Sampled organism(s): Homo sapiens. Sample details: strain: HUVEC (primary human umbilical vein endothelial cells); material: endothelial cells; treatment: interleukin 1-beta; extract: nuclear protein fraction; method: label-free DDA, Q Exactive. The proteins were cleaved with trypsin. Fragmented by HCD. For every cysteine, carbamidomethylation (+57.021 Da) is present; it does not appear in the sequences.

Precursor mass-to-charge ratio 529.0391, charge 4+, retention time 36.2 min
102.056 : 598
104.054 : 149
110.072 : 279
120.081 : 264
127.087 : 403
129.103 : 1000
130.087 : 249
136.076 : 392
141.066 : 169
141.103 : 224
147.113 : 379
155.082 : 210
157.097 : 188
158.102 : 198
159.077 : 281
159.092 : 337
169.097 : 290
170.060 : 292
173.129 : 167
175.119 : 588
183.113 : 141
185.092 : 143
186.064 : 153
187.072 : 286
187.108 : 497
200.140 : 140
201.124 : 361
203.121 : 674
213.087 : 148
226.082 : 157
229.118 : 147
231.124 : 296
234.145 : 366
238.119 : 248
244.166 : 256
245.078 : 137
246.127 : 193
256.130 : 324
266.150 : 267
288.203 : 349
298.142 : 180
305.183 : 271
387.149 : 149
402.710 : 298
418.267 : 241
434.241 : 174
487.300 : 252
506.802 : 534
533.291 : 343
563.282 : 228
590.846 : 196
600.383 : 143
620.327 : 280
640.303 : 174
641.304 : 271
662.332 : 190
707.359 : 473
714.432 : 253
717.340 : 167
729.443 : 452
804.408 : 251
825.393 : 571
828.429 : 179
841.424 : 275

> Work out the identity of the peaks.
y1-H2O = 129.10, E immonium = 102.06, b10 2+ = 506.80, y7 = 707.36, b7-H2O = 729.44, a2 = 127.09, y1 = 147.11, y2 = 234.15, y4-NH3 2+ = 201.12, y5 = 533.29, b3 = 256.13, y8 2+ = 402.71, y6 = 620.33, H immonium = 110.07, y3 = 305.18, int. PPA = 266.15, y8 = 804.41, y1-NH3 = 130.09, b3-H2O = 238.12, y4 = 418.27, int. PPAPAE = 563.28, b2 = 155.08, b12 2+ = 590.85, int. PAE = 298.14, int. PPAPA = 434.24, int. PSSD = 387.15

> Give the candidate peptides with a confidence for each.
{"GPTLLKHPPAPAEPSSDLASK": "99%"}

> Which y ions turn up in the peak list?
y1, y2, y3, y4, y5, y6, y7 and y8.

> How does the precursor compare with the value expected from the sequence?
The error is +2.7 ppm relative to the theoretical m/z of 529.0377.

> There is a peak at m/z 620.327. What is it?
At m/z 620.327 the ion is y6, which denotes the last 6 residues (SDLASK), charge 1+.